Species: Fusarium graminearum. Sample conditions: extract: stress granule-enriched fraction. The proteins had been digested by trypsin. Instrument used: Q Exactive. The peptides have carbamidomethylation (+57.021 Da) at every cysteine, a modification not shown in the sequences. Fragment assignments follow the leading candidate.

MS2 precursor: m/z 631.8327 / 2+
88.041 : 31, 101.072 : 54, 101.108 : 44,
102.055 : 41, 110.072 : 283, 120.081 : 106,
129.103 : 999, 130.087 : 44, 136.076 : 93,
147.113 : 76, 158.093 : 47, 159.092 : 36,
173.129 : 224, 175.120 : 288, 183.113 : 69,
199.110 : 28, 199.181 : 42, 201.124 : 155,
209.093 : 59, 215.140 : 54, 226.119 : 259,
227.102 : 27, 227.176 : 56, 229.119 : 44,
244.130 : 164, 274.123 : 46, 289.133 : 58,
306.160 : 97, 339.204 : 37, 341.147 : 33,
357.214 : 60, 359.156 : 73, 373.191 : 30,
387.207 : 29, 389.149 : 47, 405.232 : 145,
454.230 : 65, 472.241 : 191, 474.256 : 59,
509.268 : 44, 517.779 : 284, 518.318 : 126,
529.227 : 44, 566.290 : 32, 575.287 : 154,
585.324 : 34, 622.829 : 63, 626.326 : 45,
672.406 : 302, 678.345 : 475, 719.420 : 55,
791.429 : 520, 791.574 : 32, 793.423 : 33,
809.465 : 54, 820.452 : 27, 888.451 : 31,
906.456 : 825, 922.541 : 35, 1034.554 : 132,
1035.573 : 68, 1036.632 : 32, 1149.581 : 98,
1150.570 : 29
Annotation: {"y1 +R": 175.120, "y2 +M": 306.160, "y3 +V": 405.232, "y4 +I": 518.318, "y5 +C": 678.345, "y6 +L": 791.429, "y7 +D": 906.456, "y8 +K": 1034.554, "y8 2+": 517.779, "y9 +D": 1149.581, "y9 2+": 575.287, "b2 +LD": 229.119, "b3 +K": 357.214, "b4 +D": 472.241, "b5 +L": 585.324, "y1-NH3": 158.093, "y2-NH3": 289.133, "y7-H2O": 888.451, "y8-NH3 2+": 509.268, "y9-H2O 2+": 566.290, "b3-H2O": 339.204, "b4-H2O": 454.230, "a2": 201.124, "parent-H2O 2+": 622.829, "int(DK)": 244.130, "int(LC)": 274.123, "int(DKD)": 359.156, "int(CIV)": 373.191, "int(LCI)": 387.207, "int(DLC)": 389.149, "Imm-D": 88.041, "Imm-K": 101.108}
Proposed peptide: LDKDLCIVMR
Conf.: near certain
Monoisotopic mass: 1261.6523 Da
Precursor mass error: -1.1 ppm
Intensity explained: 57%
Cleavages seen: 9 of 9
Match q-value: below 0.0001
Protein match: Phospho-2-dehydro-3-deoxyheptonate aldolase (FUG_LOCUS829, A0A4E9D1C3)
Neutral mass: 1261.651 Da
Order taken from the database: none